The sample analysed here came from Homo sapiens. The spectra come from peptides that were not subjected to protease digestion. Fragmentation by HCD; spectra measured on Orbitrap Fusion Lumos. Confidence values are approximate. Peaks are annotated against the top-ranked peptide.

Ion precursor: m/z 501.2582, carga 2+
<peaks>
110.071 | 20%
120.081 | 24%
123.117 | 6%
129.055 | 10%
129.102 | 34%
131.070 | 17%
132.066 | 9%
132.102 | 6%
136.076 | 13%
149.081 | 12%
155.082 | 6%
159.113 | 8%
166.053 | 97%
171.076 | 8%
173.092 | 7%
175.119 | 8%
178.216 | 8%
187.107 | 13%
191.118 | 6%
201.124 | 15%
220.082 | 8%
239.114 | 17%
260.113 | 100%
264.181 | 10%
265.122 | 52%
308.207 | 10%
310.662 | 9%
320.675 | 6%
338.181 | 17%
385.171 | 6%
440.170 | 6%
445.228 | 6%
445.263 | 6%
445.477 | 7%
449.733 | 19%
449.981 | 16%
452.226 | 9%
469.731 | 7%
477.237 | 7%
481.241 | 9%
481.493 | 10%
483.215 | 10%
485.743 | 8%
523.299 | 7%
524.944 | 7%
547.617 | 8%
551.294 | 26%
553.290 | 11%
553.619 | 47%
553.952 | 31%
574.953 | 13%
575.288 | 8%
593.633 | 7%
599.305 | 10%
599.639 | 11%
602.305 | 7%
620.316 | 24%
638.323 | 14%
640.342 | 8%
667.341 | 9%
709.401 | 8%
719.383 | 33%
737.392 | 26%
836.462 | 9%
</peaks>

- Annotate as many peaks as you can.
  166.053 y1
265.122 y2
239.114 b2
338.181 b3
452.226 b4
737.392 b7
836.462 b8
201.124 y2-CH4SO
719.383 b7-H2O
709.401 a7
110.071 imm. H

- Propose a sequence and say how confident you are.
  THVNALTVM[Oxidation] (prob. 90%) / NHTALTVVM[Oxidation] (prob. 5%)
More than one sequence is compatible with the scan.

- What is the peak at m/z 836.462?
  Ion: b8. m/z: 836.462. Corresponds to the first 8 residues (THVNALTV), charge 1+.

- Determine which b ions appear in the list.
  b2, b3, b4, b7 and b8.